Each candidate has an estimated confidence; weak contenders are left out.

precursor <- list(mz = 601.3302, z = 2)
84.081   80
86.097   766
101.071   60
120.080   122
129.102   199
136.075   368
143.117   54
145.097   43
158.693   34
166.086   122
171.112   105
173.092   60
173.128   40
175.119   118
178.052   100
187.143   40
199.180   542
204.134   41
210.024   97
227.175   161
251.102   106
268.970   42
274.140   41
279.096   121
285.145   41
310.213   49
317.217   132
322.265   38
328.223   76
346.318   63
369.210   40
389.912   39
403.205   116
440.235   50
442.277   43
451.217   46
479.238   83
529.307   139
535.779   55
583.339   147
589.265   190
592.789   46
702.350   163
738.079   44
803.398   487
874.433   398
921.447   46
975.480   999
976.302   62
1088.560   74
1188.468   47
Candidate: ILTATIE[Carbamidomethyl]NNR (high)
Modifications: carbamidomethylation on E7
Chemical formula: C50H88N16O18
Calculated monoisotopic mass: 1200.6463 Da
Mass error: -0.3 ppm
Intensity explained: 62%
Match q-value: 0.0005
Neutral mass: 1200.646 Da
Residues the ladder does not order: none
Fragment assignments: y1 = 175.119; y3 = 403.205; y4 = 589.265; y5 = 702.350; y6 = 803.398; y7 = 874.433; y8 = 975.480; y9 = 1088.560; b2 = 227.175; b3 = 328.223; y8-H2O(2+) = 479.238; y9-H2O(2+) = 535.779; b3-H2O = 310.213; a2 = 199.180; int(TA-CO) = 145.097; int(TA) = 173.092; int(TAT) = 274.140; immonium L/I = 86.097

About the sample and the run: Organism: Flavobacterium johnsoniae. Conditions of this sample: strain: CJ1827 (streptomycin-resistant derivative of ATCC 17061); material: cell lysate; medium: Casitone Yeast Extract (CYE); extract: anti-GFP co-immunoprecipitation after DSSO cross-linking. Digestion protease: trypsin. MS instrument: Q Exactive Plus. The peak lists were processed by MaxQuant, which moves fragments of known charge to their 1+ m/z.